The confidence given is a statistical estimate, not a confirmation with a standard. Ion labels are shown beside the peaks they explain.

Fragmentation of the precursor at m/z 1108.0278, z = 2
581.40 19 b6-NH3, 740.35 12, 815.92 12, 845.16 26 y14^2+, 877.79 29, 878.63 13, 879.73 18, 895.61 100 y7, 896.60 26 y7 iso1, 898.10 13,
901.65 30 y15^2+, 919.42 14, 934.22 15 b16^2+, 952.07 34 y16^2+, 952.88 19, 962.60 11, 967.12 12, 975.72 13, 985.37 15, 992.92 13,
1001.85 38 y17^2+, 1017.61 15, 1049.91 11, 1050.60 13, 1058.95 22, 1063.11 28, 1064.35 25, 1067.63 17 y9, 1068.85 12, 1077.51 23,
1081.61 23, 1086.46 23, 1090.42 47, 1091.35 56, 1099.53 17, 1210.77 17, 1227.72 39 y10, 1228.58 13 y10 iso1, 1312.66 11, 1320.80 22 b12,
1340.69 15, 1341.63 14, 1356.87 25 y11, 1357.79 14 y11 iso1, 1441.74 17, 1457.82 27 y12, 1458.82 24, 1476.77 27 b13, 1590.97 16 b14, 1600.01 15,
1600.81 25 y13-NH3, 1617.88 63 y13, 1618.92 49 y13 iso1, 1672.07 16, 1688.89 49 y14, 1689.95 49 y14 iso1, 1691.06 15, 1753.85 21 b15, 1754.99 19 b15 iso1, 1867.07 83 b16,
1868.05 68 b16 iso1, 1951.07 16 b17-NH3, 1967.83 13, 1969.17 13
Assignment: VNVTLAC(+57.02)TEC(+57.02)GDRNYITTK (0.99)
Elemental formula: C91H151N27O33S2
Mass error: +0.1 ppm
Explained intensity: 58%
Cleavages seen: 14 of 18
Order not shown by the fragments: V1-N2, G11-D12, T17-K19

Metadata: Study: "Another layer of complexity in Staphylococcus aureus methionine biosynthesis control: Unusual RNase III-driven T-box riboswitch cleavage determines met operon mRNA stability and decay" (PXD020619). Origin (species): Staphylococcus aureus subsp. aureus str. Newman. Proteolysis was carried out with trypsin. Method used for fragmentation: CID. Fragment m/z values are accurate only to about 0.5.